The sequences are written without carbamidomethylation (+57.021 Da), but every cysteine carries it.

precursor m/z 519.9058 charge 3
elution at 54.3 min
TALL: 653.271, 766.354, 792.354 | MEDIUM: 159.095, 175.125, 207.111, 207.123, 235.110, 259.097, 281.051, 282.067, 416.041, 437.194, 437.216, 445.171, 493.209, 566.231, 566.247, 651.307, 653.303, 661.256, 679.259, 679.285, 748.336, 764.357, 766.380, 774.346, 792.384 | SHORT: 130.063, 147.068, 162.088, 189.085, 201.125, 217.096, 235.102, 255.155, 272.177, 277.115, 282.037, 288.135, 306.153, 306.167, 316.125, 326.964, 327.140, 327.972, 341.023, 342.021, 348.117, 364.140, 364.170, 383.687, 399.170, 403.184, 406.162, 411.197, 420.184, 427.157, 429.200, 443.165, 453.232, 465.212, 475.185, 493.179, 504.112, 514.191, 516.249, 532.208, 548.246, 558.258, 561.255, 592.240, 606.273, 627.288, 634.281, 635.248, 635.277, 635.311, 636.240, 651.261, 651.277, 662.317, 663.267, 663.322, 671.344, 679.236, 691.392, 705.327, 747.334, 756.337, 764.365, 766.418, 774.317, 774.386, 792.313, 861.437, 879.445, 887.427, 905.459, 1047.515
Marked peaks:
y5	653.271
y6	766.354
b6	792.354
y10-H2O^2+	653.303
y3	437.194
y4	566.247
a2	207.111
b5-H2O	661.256
b5	679.285
b6-H2O	774.346
y6-H2O	748.336
b2	235.110
EEW internal	445.171
immonium W	159.095
b4-H2O	475.185
y7-H2O	861.437
y6^2+	383.687
a5	651.277
y8-H2O	1047.515
a6	764.365
FEE internal	406.162
y5^2+	327.140
y7	879.445
b2-H2O	217.096
EEWL internal	558.258
FEEW internal	592.240
LS internal	201.125
y5-H2O	635.277
b7-H2O	887.427
y10^2+	662.317
y5-NH3	636.240
Assignment: SFEEWLLSEMMR (confidence 0.99)
Formula: C69H104N16O21S2
Calculated monoisotopic mass: 1556.7003 Da
Precursor mass error: -3.1 ppm
Share of listed intensity explained: 58%
Cleavages seen: 6 of 11
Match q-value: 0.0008
Precursor neutral mass: 1556.696 Da

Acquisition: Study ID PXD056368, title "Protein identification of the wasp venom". Sample details: organism: Vespa mandarinia; material: venom sac (female wasp); extract: acetone-precipitated protein, SDS-PAGE in-gel tryptic digest. Enzymatic digestion was performed using trypsin. The instrument was TripleTOF 5600+.